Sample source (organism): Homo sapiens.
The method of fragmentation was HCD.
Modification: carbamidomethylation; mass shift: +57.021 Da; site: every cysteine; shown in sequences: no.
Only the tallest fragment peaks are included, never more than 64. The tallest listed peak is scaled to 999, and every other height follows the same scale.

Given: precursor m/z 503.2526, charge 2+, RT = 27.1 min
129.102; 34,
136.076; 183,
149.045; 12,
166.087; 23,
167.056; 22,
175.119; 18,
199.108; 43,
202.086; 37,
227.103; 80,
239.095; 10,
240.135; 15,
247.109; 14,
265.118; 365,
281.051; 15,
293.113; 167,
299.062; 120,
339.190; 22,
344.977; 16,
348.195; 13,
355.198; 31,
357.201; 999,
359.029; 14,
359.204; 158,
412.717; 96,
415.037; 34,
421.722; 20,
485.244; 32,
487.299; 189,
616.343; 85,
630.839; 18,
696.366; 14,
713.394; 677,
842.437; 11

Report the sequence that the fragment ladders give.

In neutral form, the 2+ precursor at m/z 503.2526 has a mass of 1004.491 Da.

y ions: C-terminus first, starting mass water plus a proton (19.018):
y1 175.119: +156.101 = R
y3 359.204: +184.085 = maybe P + S; order not shown
y4 487.299: +128.095 = K
y5 616.343: +129.044 = E
y6 713.394: +97.051 = P
y7 842.437: +129.043 = E
Whole peptide (MH+) minus the last y ion: 163.06 = Y

Putting the steps together: YEPEK[184.085 Da]R. This is not a full sequence.

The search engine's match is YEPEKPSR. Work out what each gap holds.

The gap of 184.085 is PS, calculated 184.085.
The whole peptide comes to 1004.493 Da, against 1004.491 measured.

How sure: 0.99
What each peak is: {"136.076": "imm. Y", "175.119": "y1", "199.108": "int(EP-CO)", "227.103": "int(EP)", "265.118": "a2", "293.113": "b2", "348.195": "y6-H2O²⁺", "355.198": "int(PEK)", "357.201": "y6²⁺", "359.204": "y3", "412.717": "y7-H2O²⁺", "421.722": "y7²⁺", "487.299": "y4", "616.343": "y5", "696.366": "y6-NH3", "713.394": "y6", "842.437": "y7"}